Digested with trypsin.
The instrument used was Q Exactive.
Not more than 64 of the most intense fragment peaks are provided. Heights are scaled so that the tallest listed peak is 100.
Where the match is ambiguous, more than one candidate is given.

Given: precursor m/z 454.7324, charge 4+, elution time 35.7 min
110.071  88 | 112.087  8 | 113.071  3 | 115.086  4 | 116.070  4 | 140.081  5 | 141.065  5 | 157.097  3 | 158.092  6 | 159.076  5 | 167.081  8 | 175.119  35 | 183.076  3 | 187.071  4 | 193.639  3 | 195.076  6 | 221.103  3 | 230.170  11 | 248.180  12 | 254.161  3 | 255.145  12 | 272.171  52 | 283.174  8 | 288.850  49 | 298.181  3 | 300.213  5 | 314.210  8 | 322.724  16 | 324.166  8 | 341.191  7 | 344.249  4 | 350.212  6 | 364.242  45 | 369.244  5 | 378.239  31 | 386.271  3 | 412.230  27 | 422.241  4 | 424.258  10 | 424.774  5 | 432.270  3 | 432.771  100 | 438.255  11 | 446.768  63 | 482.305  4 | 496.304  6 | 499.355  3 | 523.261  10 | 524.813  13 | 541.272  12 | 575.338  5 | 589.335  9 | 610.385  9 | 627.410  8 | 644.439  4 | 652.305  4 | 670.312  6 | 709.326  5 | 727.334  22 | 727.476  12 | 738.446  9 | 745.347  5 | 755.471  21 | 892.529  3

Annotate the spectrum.
110.071: immonium H
112.087: immonium R-NH3
157.097: int. VG
158.092: y1-NH3
159.076: int. GE-CO
175.119: y1
187.071: int. GE
193.639: b1++
230.170: whole tag
254.161: y2-H2O
255.145: y2-NH3
272.171: y2
298.181: b5+++
314.210: b3++
341.191: y3-H3PO4
350.212: b7+++
378.239: b4++
386.271: b1
412.230: y4-H3PO4
438.255: b5-NH3++
446.768: b5++
496.304: b6++
499.355: b2
524.813: b7++
541.272: y5-H3PO4
589.335: b8++
610.385: b3-NH3
627.410: b3
670.312: y6-H3PO4
727.334: y7-H3PO4
727.476: a4
738.446: b4-NH3
755.471: b4
892.529: b5

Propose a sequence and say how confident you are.
[TMT6plex]-RIQQHVGEEAS[Phospho]PR
Assignment confidence: confident, 99%

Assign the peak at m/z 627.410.
Ion b3 is the peak at m/z 627.410: the first 3 residues (RIQ), charge 1+.